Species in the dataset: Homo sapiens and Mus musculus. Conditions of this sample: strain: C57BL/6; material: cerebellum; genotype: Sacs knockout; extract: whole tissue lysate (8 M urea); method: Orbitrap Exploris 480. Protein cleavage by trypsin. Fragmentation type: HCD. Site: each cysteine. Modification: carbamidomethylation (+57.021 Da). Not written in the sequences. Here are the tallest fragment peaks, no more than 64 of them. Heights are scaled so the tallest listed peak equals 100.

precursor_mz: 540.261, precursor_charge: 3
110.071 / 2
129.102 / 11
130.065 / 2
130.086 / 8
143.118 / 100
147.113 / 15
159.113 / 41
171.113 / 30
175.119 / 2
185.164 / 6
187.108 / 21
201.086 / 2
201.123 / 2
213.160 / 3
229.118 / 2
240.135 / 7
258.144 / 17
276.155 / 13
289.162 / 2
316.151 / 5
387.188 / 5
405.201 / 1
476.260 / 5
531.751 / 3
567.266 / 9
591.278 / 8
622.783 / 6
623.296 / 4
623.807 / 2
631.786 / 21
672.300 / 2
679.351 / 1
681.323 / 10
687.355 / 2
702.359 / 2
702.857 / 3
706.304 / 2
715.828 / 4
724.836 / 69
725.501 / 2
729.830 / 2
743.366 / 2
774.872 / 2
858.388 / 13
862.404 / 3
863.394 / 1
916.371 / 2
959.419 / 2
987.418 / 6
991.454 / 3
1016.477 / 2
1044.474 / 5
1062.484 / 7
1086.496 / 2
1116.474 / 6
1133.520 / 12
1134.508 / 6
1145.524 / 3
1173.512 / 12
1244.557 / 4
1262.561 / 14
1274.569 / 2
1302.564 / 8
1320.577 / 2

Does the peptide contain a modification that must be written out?
None.

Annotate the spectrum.
147.113 -> y1+ | 276.155 -> y2+ | 405.201 -> y3+ | 591.278 -> y4+ | 706.304 -> y5+ | 862.404 -> y6+ | 991.454 -> y7+ | 1062.484 -> y8+ | 531.751 -> y8++ | 1133.520 -> y9+ | 567.266 -> y9++ | 1262.561 -> y10+ | 631.786 -> y10++ | 681.323 -> y11++ | 724.836 -> y12++ | 171.113 -> b2+ | 258.144 -> b3+ | 129.102 -> y1-H2O+ | 130.086 -> y1-NH3+ | 387.188 -> y3-H2O+ | 1044.474 -> y8-H2O+ | 1244.557 -> y10-H2O+ | 622.783 -> y10-H2O++ | 715.828 -> y12-H2O++ | 240.135 -> b3-H2O+ | 143.118 -> a2+ | 159.113 -> internal VS-CO | 187.108 -> internal VS | 201.086 -> internal EA | 201.123 -> internal VE-CO | 229.118 -> internal VE | 316.151 -> internal SVE

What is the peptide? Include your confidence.
AVSVEAAERDWEEK
Reliability: 0.99
Alternative assignments: none